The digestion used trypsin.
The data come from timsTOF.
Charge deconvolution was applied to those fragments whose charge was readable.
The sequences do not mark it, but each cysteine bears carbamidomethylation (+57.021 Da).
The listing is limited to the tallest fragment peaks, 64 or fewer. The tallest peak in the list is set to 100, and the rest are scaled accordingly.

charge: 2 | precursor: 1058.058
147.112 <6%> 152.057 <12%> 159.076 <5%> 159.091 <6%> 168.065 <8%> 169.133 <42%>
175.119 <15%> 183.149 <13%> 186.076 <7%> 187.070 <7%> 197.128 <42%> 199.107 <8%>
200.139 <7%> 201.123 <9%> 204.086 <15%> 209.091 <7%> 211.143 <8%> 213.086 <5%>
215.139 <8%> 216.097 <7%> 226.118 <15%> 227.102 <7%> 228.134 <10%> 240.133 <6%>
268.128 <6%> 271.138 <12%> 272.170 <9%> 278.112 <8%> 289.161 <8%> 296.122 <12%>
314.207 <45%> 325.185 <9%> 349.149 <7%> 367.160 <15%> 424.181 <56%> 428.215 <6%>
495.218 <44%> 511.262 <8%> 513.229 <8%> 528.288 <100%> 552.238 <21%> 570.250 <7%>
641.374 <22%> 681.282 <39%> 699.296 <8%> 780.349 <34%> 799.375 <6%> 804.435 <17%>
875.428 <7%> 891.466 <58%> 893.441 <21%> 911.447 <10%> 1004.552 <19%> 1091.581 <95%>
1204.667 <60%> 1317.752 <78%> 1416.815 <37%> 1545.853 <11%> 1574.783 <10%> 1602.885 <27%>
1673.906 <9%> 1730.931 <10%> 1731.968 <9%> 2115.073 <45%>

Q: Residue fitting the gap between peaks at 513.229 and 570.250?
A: A gap of 57.021 fits glycine (G), residue mass 57.021.

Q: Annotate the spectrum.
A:
175.12: y1 +R
289.16: y2 +N
528.29: y5 +PAA
641.37: y6 +L
804.44: y7 +Y
891.47: y8 +S
1004.55: y9 +I
1091.58: y10 +S
1204.67: y11 +L
1317.75: y12 +L
1416.82: y13 +V
1545.85: y14 +E
1602.89: y15 +G
1673.91: y16 +A
1730.93: y17 +G
227.10: b2 +EP
513.23: b6
570.25: b7 +G
699.30: b8 +E
911.45: b10 +VL
511.26: y5-NH3
209.09: b2-H2O
296.12: b3-H2O
367.16: b4-H2O
424.18: b5-H2O
495.22: b6-H2O
552.24: b7-H2O
681.28: b8-H2O
780.35: b9-H2O
893.44: b10-H2O
199.11: a2
159.08: internal SA
183.15: internal LP-CO
187.07: internal GE
201.12: internal LS
211.14: internal LP
216.10: internal SAG
240.13: internal PAA
314.21: internal LLS

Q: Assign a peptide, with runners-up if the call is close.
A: EPSAGAGEVLLSISYLPAANR
Assignment confidence: 0.99

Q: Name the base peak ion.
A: The peak at m/z 528.288 is y5: the last 5 residues (PAANR), charge 1+.

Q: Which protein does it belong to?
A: Synaptotagmin-13 (Syt13, Q9EQT6), residues 283 to 303.